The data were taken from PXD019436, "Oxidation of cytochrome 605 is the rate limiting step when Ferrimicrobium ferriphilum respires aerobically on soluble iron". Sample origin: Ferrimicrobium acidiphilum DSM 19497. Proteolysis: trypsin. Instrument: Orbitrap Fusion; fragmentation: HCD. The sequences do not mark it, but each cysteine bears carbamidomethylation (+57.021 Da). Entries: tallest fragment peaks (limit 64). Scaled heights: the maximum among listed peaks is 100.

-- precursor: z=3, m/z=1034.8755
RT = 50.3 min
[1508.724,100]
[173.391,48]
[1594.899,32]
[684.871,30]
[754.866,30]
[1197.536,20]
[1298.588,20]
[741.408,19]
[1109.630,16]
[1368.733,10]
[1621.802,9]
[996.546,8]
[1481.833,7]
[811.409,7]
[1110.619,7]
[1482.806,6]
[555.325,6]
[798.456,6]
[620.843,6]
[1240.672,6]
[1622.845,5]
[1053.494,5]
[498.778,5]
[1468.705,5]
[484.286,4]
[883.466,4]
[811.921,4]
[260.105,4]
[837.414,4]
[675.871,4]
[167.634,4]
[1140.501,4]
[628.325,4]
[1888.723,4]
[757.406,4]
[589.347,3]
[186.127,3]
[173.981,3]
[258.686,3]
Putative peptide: LRVDGNLDLLMQLLPITGSSEYQELER
How sure: 0.99
Elemental formula: C135H224N36O45S
Calculated monoisotopic mass: 3101.6067 Da
Precursor error: -0.7 ppm
Matched intensity: 77%
Bond coverage: 13 of 26
Protein match: SCP-2 sterol transfer family protein (FEAC_01520, A0A0D8FY64)
Protein's organism: Ferrimicrobium acidiphilum
Observed mass: 3101.605 Da
Residues whose order the peaks leave open: L1-D4, G5-D8, P15-I16, S20-E21, Y22-R27
Peak identities: 1508.724: y13, 1594.899: b14, 684.871: b12++, 754.866: y13++, 1197.536: y10, 1298.588: y11, 741.408: b13++, 1109.630: b10, 1368.733: b12, 1621.802: y14, 996.546: b9, 1481.833: b13, 811.409: y14++, 555.325: b10++, 620.843: b11++, 1240.672: b11, 1053.494: y8, 498.778: b9++, 484.286: b4, 883.466: b8, 260.105: int. MQ, 837.414: y6, 675.871: b12-H2O++, 1140.501: y9